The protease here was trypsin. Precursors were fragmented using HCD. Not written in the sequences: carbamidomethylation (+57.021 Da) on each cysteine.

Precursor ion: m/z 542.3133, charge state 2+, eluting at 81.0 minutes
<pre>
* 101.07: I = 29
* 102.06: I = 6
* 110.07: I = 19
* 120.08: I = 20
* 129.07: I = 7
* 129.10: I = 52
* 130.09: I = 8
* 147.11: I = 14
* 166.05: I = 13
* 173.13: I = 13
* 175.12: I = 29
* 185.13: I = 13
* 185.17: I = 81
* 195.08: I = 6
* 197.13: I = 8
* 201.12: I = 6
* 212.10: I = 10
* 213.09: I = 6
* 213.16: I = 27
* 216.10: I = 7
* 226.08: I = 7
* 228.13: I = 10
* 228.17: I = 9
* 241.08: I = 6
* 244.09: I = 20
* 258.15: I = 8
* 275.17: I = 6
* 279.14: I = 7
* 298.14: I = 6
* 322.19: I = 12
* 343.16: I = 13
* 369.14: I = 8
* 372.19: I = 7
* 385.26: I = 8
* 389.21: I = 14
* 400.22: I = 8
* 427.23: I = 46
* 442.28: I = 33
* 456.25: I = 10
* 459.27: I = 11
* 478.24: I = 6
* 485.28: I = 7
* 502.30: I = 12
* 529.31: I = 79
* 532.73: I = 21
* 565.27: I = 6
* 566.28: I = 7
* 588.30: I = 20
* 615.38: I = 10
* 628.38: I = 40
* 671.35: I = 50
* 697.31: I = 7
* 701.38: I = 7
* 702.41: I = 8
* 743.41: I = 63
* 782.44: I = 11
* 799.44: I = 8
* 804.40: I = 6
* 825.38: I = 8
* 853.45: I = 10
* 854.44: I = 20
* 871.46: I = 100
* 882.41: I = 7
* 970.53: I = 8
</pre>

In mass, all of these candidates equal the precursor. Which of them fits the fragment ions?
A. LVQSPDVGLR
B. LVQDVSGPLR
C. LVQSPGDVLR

Which one? B, LVQDVSGPLR. b and y ions matched: 5 for A, 10 for B and 6 for C.

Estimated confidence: high
Peak labels: imm(Q) (101.07), y1+ (175.12), a2+ (185.17), b2+ (213.16), int. QD-CO (216.10), int. VQ (228.13), int. QD (244.09), int. VQD (343.16), y3+ (385.26), y8-H2O++ (427.23), y4+ (442.28), b4+ (456.25), y5+ (529.31), y6+ (628.38), y7+ (743.41), y8-H2O+ (853.45), y8-NH3+ (854.44), y8+ (871.46), y9+ (970.53)